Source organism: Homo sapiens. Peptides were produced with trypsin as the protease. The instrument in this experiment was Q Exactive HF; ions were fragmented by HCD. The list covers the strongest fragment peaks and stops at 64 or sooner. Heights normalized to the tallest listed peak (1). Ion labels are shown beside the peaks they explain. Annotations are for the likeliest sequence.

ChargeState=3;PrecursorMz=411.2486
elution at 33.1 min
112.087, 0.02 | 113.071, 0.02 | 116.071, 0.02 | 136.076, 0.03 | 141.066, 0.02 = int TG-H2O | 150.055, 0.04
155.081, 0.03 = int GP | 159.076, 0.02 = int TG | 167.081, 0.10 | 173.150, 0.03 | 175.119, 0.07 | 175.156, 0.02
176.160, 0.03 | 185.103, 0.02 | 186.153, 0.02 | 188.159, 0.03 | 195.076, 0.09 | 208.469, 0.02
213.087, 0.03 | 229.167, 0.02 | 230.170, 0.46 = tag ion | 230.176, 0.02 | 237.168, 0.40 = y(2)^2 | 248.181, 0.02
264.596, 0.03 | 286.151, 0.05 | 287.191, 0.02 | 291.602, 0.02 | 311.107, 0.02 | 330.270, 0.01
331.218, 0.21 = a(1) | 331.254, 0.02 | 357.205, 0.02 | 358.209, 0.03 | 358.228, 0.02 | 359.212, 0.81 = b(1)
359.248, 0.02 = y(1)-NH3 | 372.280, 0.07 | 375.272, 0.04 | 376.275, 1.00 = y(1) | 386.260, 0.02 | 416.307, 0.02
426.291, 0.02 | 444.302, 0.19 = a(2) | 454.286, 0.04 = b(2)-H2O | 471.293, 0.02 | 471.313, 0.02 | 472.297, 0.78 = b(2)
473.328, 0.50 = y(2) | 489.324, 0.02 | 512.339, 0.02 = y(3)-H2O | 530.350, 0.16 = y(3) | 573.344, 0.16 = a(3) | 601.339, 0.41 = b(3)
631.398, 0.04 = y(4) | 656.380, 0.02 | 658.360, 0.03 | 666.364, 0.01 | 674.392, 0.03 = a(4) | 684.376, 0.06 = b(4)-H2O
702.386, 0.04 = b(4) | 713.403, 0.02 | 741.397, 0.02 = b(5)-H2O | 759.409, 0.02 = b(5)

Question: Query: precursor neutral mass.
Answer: 1230.724 Da, i.e. (m/z − 1.00728) × 3.

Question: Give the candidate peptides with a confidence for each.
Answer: [TMT6plex]-ELETGPK[TMT6plex] - 99%

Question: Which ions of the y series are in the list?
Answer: y1, y2, y3 and y4.

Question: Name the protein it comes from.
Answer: Src substrate cortactin (CTTN, Q14247), residues 73 to 79.